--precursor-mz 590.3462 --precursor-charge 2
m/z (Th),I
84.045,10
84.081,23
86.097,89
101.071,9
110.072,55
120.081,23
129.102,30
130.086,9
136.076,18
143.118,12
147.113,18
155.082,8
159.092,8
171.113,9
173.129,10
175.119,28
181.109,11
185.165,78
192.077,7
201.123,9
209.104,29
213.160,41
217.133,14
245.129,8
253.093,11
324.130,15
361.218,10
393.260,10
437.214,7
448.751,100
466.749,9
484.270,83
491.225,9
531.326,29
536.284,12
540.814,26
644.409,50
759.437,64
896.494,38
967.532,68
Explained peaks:
  175.12 y1
  361.22 y3
  531.33 y5
  644.41 y6
  759.44 y7
  896.49 y8
  448.75 y8²⁺
  967.53 y9
  484.27 y9²⁺
  540.81 y10²⁺
  213.16 b2
  536.28 b5
  185.17 a2
  143.12 internal LG-CO
  171.11 internal LG
  173.13 internal IS-CO
  181.11 internal AH-CO
  201.12 internal IS
  209.10 internal AH
  253.09 internal HD
  324.13 internal AHD
  437.21 internal IAHD
  86.10 L/I immonium
  110.07 H immonium
Assignment: VIAHDLGISVR (prob. 0.99)
PTMs: none
Formula: C52H90N16O15
Theoretical neutral mass: 1178.6772 Da
Precursor error: +0.6 ppm
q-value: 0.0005
Measured neutral mass: 1178.678 Da
Order not shown by the fragments: G7-I8, S9-V10

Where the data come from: The sample was taken from Methylocystis hydrogenophila. Sample conditions: strain: SC2; material: cells. Digestion protease: trypsin. Analysis was carried out on Q Exactive.